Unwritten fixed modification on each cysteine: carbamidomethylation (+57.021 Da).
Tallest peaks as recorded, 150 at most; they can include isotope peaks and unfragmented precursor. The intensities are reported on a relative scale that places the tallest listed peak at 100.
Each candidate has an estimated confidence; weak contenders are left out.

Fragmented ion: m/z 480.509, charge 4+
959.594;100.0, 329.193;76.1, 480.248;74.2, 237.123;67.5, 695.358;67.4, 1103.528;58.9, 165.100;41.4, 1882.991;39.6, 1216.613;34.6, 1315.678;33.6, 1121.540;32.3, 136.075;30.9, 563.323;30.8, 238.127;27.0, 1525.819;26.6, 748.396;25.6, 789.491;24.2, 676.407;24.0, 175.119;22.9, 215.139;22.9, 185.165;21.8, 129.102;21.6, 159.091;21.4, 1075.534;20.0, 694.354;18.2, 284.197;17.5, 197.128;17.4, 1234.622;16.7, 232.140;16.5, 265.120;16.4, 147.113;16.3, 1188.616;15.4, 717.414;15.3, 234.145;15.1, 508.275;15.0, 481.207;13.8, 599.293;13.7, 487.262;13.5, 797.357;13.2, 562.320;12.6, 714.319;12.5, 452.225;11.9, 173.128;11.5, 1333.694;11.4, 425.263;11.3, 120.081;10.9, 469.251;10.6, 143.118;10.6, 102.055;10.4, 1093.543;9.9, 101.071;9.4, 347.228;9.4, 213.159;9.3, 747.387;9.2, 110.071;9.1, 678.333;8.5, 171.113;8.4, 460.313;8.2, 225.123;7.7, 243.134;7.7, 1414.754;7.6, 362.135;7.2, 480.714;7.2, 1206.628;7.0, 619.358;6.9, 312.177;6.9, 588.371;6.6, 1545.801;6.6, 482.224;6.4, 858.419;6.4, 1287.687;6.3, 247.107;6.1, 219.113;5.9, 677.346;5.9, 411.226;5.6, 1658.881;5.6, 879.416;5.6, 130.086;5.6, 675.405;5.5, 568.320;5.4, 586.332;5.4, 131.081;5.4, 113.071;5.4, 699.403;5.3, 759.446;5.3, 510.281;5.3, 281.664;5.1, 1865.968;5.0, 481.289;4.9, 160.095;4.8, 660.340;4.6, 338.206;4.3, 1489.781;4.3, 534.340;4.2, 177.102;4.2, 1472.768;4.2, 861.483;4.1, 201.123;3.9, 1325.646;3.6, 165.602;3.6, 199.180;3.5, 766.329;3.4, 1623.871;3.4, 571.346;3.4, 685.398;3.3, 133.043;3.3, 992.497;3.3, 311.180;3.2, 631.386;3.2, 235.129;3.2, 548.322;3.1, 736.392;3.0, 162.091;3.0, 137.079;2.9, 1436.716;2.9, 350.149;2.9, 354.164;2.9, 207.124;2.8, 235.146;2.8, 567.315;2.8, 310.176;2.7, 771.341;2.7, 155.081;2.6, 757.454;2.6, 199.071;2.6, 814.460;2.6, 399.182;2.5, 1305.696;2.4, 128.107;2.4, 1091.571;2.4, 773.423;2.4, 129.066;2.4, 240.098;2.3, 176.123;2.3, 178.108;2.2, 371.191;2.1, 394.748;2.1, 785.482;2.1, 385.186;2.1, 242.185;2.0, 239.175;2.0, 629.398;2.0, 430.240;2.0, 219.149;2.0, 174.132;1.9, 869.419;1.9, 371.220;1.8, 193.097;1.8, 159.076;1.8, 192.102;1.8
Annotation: [(102.055, "a1"), (110.071, "imm. H"), (133.043, "imm. C(cam)"), (165.100, "y3^2+"), (165.602, "y3^2+ 13C"), (175.119, "y1"), (176.123, "y1 13C"), (215.139, "a2"), (225.123, "b2-H2O"), (232.140, "y2"), (234.145, "b4-NH3^2+"), (235.129, "y5-H2O^2+"), (243.134, "b2"), (311.180, "y3-H2O"), (329.193, "y3"), (338.206, "b3-H2O"), (430.240, "y4"), (469.251, "y5-H2O"), (487.262, "y5"), (568.320, "y6-H2O"), (586.332, "y6"), (685.398, "y7"), (736.392, "b13-H2O^2+"), (869.419, "b7-H2O"), (1093.543, "a9"), (1103.528, "b9-H2O"), (1121.540, "b9"), (1206.628, "a10"), (1216.613, "b10-H2O"), (1234.622, "b10"), (1305.696, "a11"), (1315.678, "b11-H2O"), (1333.694, "b11"), (1414.754, "b12-H2O"), (1489.781, "b13"), (1545.801, "y14-H2O"), (1658.881, "y15-H2O")]
Top candidate: ELLKNECPHIVVGTPGR
ID confidence: 0.99
Other possibilities: none

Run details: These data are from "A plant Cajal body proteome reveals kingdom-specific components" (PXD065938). This one is from Nicotiana benthamiana. The study isolates plant Cajal bodies from Nicotiana benthamiana leaves by fluorescence-activated nuclei and particle sorting of coilin-GFP-labelled particles and profiles them by label-free proteomics against nuclear input and negative-control samples. TurboID proximity labelling with Cajal body proteins as baits, against free TurboID, complements the isolated proteome. The deposited runs are search-engine peak list partitions, each pooling spectra from all samples of one experiment. Recorded for this sample: material: leaf nuclear fractions and isolated Cajal bodies; extract: fluorescence-activated sorted nuclei and particles, crosslink reversed; method: label-free, Orbitrap Exploris 480, top20 HCD; pooled peak list. Digestion enzyme: trypsin. The software merged each recognised isotope cluster into one peak at charge 1.